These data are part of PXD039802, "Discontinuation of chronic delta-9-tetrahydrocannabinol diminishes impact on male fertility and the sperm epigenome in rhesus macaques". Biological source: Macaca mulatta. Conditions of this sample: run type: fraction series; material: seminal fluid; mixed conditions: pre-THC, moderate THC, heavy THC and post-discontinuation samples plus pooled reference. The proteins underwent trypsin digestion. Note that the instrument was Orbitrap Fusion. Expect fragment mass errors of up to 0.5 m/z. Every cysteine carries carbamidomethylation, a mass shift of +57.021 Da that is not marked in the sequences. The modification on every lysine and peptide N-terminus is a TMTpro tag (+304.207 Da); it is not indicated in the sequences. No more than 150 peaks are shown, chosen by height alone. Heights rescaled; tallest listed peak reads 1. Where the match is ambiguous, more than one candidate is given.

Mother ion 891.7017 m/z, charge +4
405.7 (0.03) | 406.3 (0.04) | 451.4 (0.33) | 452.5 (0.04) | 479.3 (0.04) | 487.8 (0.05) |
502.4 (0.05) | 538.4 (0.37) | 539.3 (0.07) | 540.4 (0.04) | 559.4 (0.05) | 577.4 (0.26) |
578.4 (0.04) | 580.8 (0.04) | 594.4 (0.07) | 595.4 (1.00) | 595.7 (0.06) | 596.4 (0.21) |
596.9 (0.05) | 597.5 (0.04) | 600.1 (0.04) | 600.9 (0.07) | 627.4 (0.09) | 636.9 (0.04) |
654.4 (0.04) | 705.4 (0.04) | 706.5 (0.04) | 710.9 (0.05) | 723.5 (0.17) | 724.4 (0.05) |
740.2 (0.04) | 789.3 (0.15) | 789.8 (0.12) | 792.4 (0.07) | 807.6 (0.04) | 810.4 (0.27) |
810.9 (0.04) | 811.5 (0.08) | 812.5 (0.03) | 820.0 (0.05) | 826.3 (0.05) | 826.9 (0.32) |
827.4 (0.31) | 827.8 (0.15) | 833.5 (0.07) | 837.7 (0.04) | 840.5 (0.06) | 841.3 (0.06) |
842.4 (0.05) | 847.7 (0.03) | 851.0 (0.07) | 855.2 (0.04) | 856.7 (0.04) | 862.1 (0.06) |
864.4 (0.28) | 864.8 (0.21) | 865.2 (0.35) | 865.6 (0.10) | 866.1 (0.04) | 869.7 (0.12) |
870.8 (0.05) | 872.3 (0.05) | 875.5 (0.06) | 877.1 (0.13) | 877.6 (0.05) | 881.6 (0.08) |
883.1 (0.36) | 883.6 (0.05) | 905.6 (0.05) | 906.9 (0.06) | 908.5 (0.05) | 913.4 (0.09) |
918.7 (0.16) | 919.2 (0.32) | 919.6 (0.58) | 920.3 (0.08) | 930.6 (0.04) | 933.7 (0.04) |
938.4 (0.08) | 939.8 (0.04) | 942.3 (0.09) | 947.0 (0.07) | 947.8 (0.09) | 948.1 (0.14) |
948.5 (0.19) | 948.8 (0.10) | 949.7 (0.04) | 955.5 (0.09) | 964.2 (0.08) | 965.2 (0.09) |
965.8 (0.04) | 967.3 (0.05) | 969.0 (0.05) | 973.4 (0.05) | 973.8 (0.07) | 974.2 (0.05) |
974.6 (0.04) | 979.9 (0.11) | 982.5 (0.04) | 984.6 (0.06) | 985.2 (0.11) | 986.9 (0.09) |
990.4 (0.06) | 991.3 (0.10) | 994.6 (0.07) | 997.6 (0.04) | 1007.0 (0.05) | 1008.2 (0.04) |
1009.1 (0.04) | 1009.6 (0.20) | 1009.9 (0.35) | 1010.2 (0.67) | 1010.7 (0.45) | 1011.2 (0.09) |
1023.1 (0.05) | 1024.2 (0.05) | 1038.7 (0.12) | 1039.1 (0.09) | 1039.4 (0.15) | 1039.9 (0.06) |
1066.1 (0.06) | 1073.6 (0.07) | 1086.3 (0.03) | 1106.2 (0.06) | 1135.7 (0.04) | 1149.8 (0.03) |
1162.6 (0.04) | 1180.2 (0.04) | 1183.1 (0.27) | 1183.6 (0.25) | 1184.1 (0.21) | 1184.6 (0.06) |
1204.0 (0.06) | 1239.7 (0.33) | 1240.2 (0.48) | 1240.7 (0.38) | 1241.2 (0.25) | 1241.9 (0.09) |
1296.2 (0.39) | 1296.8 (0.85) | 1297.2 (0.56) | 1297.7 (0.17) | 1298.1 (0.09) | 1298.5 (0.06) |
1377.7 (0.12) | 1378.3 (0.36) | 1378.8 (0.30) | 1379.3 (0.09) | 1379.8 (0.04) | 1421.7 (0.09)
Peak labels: 451.4 y1 | 538.4 y2 | 595.4 y3 | 723.5 y4 | 810.4 y5 | 1240.2 y19++ | 827.4 y19+++ | 1183.1 b18++ | 1239.7 b19++ | 1296.2 b20++ | 1377.7 b21++ | 1421.7 b22++ | 577.4 y3-H2O | 955.5 y6-H2O | 452.5 y1 13C | 539.3 y2 13C | 724.4 y4 13C
Assignment: WGSTYSVSVVETDYDHYALLYSQGSK
Match confidence: good
Formula: C150[13C]14H241N33[15N]4O51
Calculated mass: 3562.7753 Da
Precursor mass error: +0.7 ppm
Share of listed intensity explained: 24%
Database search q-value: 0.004
Measured neutral mass: 3562.778 Da
Residues the ladder does not order: W1-V7, S8-A18